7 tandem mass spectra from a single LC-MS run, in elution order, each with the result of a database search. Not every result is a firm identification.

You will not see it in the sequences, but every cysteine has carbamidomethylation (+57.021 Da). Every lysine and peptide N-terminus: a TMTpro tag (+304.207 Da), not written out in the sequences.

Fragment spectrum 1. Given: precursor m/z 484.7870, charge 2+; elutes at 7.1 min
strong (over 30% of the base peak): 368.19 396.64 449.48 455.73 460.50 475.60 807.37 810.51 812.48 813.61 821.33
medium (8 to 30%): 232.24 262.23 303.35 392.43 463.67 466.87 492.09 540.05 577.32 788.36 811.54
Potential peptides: unknown
Precursor neutral mass: 967.559 Da

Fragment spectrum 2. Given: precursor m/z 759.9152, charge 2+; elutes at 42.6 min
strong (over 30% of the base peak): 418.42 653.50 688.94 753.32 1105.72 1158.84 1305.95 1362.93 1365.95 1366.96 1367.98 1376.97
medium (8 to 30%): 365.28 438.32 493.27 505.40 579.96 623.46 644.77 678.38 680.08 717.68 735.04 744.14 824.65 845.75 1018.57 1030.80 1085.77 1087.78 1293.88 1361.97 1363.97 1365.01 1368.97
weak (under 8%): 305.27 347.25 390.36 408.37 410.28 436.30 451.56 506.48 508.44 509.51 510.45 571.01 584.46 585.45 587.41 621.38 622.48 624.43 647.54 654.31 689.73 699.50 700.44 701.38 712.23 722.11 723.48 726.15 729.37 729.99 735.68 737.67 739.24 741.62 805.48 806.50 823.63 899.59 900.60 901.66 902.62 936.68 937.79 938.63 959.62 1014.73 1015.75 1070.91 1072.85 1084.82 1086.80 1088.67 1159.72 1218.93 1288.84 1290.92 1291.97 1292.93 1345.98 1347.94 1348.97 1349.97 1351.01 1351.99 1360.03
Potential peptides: none found
Precursor neutral mass: 1517.816 Da

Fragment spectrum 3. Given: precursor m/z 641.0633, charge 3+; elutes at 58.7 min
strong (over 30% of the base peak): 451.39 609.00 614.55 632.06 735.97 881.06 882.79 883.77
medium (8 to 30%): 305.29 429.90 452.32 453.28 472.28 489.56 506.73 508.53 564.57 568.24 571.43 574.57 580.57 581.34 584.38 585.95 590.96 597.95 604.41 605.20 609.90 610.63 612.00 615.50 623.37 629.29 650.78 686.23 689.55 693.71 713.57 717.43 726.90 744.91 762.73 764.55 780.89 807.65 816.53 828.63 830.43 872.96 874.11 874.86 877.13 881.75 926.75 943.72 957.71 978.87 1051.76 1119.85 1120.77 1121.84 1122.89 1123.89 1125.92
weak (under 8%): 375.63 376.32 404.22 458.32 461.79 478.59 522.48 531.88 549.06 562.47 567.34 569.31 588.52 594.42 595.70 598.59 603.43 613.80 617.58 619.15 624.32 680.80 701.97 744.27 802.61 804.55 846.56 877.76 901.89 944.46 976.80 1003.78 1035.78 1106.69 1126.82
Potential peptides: not identified
Precursor neutral mass: 1920.168 Da

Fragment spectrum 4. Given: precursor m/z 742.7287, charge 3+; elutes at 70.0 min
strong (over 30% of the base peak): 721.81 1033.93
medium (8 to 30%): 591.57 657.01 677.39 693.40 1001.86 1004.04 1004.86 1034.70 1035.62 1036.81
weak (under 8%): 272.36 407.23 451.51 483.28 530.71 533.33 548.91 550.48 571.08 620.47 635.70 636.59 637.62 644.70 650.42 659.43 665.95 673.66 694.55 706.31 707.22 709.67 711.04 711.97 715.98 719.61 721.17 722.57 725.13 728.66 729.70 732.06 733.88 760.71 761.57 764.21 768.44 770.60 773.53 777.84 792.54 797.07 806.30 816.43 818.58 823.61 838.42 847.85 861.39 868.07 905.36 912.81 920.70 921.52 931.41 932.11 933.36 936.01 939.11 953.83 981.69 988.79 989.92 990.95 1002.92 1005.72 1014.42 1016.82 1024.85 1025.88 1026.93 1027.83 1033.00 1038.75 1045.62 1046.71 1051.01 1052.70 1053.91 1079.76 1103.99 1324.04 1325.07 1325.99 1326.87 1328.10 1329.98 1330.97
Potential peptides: unassigned
Precursor neutral mass: 2225.164 Da

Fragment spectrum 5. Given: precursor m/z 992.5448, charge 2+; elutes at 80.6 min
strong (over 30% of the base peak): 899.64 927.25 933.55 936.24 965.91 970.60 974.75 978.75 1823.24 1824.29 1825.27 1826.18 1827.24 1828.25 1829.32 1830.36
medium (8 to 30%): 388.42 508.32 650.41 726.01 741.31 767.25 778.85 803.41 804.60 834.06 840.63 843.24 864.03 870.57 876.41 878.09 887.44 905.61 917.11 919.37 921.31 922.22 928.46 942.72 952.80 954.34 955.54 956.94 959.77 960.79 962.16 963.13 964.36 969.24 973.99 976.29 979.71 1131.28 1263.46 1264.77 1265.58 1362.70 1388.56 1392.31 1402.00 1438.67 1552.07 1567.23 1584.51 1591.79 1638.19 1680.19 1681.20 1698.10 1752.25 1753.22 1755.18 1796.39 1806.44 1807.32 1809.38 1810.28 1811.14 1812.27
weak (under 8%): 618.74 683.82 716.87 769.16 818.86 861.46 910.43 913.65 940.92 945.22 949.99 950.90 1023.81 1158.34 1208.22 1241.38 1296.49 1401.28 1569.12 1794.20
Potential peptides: not identified
Precursor neutral mass: 1983.075 Da

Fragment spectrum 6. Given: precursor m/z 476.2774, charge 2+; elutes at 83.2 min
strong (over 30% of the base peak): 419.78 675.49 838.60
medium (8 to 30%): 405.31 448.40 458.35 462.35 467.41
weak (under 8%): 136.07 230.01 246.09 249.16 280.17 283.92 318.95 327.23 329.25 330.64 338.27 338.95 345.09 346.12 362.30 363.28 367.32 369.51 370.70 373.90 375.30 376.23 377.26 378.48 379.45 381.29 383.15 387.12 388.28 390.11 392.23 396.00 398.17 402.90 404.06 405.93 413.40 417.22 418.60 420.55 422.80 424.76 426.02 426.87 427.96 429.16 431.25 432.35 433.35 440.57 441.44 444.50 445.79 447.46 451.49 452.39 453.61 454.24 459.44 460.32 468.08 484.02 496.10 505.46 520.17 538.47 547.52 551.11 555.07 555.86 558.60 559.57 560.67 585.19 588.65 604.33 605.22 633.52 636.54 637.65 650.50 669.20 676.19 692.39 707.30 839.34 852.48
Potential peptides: unknown
Precursor neutral mass: 950.540 Da

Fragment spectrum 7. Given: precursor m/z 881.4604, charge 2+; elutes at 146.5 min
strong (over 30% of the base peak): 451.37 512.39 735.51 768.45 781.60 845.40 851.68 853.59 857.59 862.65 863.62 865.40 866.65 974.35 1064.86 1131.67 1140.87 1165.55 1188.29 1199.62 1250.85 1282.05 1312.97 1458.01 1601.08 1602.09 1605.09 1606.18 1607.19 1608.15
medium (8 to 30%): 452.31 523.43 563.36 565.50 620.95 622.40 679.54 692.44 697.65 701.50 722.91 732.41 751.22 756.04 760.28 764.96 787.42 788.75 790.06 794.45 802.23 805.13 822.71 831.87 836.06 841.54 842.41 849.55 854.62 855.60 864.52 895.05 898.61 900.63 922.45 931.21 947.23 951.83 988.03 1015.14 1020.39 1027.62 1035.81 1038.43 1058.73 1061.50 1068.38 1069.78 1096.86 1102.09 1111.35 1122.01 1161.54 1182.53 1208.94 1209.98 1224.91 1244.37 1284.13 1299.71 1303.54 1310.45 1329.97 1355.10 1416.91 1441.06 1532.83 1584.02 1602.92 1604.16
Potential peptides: unidentified
Precursor neutral mass: 1760.906 Da

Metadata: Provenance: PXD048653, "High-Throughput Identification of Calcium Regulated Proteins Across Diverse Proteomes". The sample under study is from Homo sapiens. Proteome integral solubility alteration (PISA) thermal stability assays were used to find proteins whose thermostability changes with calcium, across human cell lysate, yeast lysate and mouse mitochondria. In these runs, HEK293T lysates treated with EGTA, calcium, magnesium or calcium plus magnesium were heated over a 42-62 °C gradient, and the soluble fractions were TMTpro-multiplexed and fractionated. Conditions of this sample: strain: HEK293T; material: cell lysate, soluble fraction after heating; treatment: thermal gradient 42-62 °C (PISA). Digested with trypsin. Fragmentation: CID; instrument: Orbitrap Eclipse. MS2 resolution: low (0.5 m/z tolerance).